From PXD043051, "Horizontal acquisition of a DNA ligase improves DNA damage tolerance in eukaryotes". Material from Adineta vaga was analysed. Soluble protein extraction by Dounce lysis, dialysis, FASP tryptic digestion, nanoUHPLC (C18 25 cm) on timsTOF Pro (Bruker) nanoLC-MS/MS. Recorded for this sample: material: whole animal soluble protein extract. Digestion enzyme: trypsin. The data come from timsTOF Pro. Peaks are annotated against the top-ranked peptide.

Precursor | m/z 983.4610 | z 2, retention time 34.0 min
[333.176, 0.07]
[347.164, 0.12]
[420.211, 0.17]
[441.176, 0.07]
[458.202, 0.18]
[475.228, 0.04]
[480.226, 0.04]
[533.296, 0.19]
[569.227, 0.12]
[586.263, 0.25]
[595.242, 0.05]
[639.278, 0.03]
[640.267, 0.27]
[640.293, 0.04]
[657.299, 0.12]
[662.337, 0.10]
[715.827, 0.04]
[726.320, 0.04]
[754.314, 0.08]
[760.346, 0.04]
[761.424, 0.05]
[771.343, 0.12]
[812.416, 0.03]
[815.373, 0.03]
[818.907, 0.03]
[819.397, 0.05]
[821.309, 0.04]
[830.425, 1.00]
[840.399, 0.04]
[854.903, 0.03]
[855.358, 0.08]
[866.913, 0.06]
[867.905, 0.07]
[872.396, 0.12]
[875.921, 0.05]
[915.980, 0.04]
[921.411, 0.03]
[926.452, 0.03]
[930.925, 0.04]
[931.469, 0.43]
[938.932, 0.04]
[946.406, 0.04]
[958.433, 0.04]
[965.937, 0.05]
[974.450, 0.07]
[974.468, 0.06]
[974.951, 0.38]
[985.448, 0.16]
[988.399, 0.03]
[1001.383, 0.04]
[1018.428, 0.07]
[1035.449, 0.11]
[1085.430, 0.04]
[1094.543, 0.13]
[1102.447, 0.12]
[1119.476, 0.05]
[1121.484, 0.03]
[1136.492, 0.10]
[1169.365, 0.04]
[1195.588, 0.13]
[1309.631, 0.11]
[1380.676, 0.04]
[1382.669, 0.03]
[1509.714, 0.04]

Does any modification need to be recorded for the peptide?
No, there is none to report.

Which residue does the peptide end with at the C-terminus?
Lysine [K].

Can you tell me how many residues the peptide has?
The peptide has 18 residues.

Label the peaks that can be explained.
333.176 y3
420.211 y4
441.176 b4-NH3
458.202 b4
533.296 y5
569.227 b5-NH3
586.263 b5
639.278 b6-H2O
640.267 b6-NH3
657.299 b6
662.337 y6
754.314 b7-NH3
771.343 b7
812.416 y8-H2O
818.907 y15^2+
830.425 y8
855.358 b8-NH3
866.913 y16-H2O^2+
872.396 b8
875.921 y16^2+
926.452 y17^2+
931.469 y9
974.450 prec-H2O^2+
974.951 prec-NH3^2+
1018.428 b9-NH3
1035.449 b9
1094.543 y10
1119.476 b10-NH3
1136.492 b10
1195.588 y11
1309.631 y12
1380.676 y13

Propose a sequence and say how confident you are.
NTNQQANTYTPAELSDAK
Conf.: firm
Could also be: -

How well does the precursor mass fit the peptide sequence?
Computed m/z 983.4611, giving -0.1 ppm error.